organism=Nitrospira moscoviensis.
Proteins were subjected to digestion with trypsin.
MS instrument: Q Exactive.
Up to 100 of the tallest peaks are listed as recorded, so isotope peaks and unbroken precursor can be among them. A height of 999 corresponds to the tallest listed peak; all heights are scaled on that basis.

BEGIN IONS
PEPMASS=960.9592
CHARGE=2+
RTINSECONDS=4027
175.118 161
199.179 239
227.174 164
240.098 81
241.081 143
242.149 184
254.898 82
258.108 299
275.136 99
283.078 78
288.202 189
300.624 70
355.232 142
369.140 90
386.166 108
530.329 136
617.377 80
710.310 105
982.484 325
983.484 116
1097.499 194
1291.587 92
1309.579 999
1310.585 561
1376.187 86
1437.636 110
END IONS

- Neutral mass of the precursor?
  It is 1919.904 Da, since (m/z − 1.00728) × 2 gives that value.

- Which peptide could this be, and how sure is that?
  1. ILQEQPDDSSYDEILR	0.99

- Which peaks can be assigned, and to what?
  y1 175.118
y2 288.202
y4 530.329
y8 982.484
y9 1097.499
y11 1309.579
y12 1437.636
b2 227.174
b3 355.232
y11-H2O 1291.587
y12-H2O^2 710.310
a2 199.179
int. QE-H2O 240.098
int. LQ 242.149
int. QE 258.108
int. QEQ 386.166
y8 13C 983.484
y11 13C 1310.585

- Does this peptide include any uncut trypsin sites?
  Missed sites: 0.

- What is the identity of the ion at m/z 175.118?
  The peak at m/z 175.118 comes from y1, that is, the last residue (R), charge 1+.